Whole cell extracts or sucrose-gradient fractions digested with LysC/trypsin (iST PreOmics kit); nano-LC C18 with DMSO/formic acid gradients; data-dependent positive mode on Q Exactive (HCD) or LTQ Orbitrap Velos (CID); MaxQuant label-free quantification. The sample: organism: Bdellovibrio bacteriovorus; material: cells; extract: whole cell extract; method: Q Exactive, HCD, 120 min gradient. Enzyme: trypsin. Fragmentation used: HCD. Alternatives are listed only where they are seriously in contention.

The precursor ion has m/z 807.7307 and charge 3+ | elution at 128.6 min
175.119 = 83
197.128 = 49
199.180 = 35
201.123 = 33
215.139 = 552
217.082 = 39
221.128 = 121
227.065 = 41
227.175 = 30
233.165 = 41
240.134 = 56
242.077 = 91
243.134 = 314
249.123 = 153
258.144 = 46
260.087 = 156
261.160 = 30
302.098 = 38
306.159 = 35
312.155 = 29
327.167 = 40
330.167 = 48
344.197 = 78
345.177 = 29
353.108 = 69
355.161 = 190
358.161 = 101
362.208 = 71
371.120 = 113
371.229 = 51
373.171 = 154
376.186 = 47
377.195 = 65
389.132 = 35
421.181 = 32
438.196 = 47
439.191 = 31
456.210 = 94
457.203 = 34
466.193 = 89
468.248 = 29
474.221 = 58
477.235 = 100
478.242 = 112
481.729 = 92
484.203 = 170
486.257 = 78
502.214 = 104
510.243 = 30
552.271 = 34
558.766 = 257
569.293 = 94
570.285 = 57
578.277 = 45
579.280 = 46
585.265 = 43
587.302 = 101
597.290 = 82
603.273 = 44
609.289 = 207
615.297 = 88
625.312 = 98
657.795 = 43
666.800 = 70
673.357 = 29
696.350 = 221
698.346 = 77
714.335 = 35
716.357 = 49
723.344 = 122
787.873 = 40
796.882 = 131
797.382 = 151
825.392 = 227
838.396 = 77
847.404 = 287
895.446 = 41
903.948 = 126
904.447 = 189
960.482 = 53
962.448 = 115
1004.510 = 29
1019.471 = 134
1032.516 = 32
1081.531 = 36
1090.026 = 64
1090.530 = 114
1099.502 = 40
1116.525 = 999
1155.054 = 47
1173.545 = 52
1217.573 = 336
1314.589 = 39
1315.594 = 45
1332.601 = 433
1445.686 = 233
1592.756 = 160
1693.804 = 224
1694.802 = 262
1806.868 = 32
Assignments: 175.119 y1 | 306.159 y2 | 377.195 y3 | 478.242 y4 | 625.312 y5 | 696.350 y6 | 825.392 y7 | 962.448 y8 | 481.729 y8++ | 1019.471 y9 | 510.243 y9++ | 1116.525 y10 | 558.766 y10++ | 1217.573 y11 | 609.289 y11++ | 1332.601 y12 | 666.800 y12++ | 1445.686 y13 | 723.344 y13++ | 1592.756 y14 | 796.882 y14++ | 1693.804 y15 | 847.404 y15++ | 1806.868 y16 | 903.948 y16++ | 960.482 y17++ | 1032.516 y19++ | 1090.026 y20++ | 243.134 b2 | 358.161 b3 | 502.214 b5 | 615.297 b6 | 1099.502 y10-NH3 | 1314.589 y12-H2O | 657.795 y12-H2O++ | 714.335 y13-H2O++ | 787.873 y14-H2O++ | 838.396 y15-H2O++ | 484.203 b5-H2O | 597.290 b6-H2O | 215.139 a2 | 330.167 a3 | 474.221 a5 | 587.302 a6 | 199.180 int LI-CO | 201.123 int SL | 217.082 int DT | 221.128 int TF-CO | 227.175 int LI | 233.165 int FL-CO | 240.134 int GSL-H2O | 242.077 int DGS-H2O | 249.123 int TF | 258.144 int GSL | 260.087 int DGS | 261.160 int FL | 302.098 int EDG | 344.197 int ITF-H2O | 362.208 int ITF | 371.229 int GSLI | 373.171 int DGSL | 376.186 int FLD | 389.132 int EDGS | 421.181 int PGHE | 477.235 int TFLD | 797.382 y14++ 13C | 904.447 y16++ 13C | 1090.530 y20++ 13C | 1315.594 y12-H2O 13C | 1694.802 y15 13C
What it could be:
#1 IEDGSLITFLDTPGHEAFTAMR	50%
#2 LEDGSLITFLDTPGHEAFTAMR	50%
Measured neutral mass: 2420.170 Da